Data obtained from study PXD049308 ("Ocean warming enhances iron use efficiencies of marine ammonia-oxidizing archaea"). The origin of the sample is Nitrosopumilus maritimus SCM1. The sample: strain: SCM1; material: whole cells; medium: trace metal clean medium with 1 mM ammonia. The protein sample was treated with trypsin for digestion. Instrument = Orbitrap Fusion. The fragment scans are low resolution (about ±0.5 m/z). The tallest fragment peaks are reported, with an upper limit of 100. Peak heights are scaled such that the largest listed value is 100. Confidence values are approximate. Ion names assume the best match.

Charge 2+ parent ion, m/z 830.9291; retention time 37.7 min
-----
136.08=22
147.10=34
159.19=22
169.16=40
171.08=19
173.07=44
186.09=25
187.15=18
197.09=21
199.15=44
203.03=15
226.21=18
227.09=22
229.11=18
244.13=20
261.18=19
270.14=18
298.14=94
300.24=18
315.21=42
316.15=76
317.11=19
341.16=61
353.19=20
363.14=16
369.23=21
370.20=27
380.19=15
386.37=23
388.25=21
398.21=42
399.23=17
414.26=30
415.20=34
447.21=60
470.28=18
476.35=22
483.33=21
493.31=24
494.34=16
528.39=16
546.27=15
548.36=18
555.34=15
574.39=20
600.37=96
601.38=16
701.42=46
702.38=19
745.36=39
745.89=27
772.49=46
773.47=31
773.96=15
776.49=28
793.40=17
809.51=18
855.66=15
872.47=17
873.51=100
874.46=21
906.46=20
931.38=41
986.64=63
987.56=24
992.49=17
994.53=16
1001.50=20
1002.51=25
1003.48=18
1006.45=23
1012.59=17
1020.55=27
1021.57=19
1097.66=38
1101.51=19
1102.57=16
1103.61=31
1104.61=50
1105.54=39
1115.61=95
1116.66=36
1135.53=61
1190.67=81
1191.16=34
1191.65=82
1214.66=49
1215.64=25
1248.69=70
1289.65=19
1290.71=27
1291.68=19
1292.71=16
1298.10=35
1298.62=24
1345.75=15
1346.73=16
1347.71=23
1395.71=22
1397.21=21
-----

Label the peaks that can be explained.
873.51 = y8 | 600.37 = y5 | 1115.61 = y10 | 298.14 = b3-H2O | 316.15 = b3 | 986.64 = y9 | 447.21 = b4 | 1214.66 = y11 | 701.42 = y6 | 772.49 = y7 | 1116.66 = y10 M+1 | 147.10 = y1 | 370.20 = y3-H2O | 1215.64 = y11 M+1 | 987.56 = y9 M+1 | 388.25 = y3 | 874.46 = y8 M+1 | 702.38 = y6 M+1 | 1346.73 = y12 M+1 | 601.38 = y5 M+1 | 1345.75 = y12 | 203.03 = b2 | 546.27 = b5

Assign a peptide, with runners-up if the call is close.
DSIMVELTATPDQIK
P(correct): 0.99

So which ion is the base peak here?
Assignment for m/z 873.51: y8, i.e. the last 8 residues (TATPDQIK), charge 1+.

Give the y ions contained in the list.
y1, y3, y5, y6, y7, y8, y9, y10, y11 and y12.